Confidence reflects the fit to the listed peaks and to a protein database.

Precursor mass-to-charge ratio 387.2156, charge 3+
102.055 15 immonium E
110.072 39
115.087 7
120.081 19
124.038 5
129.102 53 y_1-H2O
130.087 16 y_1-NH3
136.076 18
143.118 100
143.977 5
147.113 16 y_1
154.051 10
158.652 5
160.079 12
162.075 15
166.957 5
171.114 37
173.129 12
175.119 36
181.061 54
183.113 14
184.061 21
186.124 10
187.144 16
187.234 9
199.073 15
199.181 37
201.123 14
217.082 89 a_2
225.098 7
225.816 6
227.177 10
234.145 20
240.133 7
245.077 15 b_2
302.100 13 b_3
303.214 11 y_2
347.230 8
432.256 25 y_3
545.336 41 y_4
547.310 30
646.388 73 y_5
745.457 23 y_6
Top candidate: DEGIVTLERK (prob. 99%)
Modifications: none | Mass error: +0.4 ppm | Bonds covered: 8 of 9 | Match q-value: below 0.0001 | Source protein: Sucrose-6-phosphate hydrolase (sacA, P07819) | Location: 399-408 | Organism: Bacillus subtilis

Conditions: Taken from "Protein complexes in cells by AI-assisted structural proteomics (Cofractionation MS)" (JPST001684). The sample was obtained from Bacillus subtilis subsp. subtilis str. 168. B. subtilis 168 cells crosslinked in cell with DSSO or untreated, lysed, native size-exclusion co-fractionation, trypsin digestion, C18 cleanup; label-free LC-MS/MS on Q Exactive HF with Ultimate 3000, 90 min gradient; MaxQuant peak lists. Digestion enzyme: trypsin.